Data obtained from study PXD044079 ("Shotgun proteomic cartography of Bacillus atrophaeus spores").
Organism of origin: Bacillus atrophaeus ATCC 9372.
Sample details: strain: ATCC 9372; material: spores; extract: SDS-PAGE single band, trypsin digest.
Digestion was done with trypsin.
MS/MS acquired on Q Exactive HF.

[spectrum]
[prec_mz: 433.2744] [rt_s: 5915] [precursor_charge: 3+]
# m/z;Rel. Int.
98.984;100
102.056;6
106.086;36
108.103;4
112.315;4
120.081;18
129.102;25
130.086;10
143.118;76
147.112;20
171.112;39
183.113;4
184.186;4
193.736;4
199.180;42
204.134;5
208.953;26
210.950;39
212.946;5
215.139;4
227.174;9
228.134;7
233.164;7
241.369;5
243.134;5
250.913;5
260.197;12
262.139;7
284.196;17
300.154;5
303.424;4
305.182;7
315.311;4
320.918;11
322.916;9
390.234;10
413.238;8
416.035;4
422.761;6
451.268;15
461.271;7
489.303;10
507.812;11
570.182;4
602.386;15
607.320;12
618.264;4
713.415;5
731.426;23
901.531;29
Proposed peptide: GLLIGIELVKDK
Confidence: high, 99%
Elemental formula: C60H108N14O17
Calculated mass: 1296.8017 Da
Backbone bonds with an ion: 10 of 11
Marked peaks: [(102.06, "Imm-E"), (129.10, "y1-H2O"), (130.09, "y1-NH3"), (143.12, "a2"), (147.11, "y1"), (171.11, "b2"), (262.14, "y2"), (284.20, "b3"), (300.15, "internal GIE"), (390.23, "y3"), (413.24, "internal IGIE"), (422.76, "y7 2+"), (451.27, "y8 2+"), (489.30, "y4"), (507.81, "y9 2+"), (602.39, "y5"), (713.42, "y6-H2O"), (731.43, "y6"), (901.53, "y8")]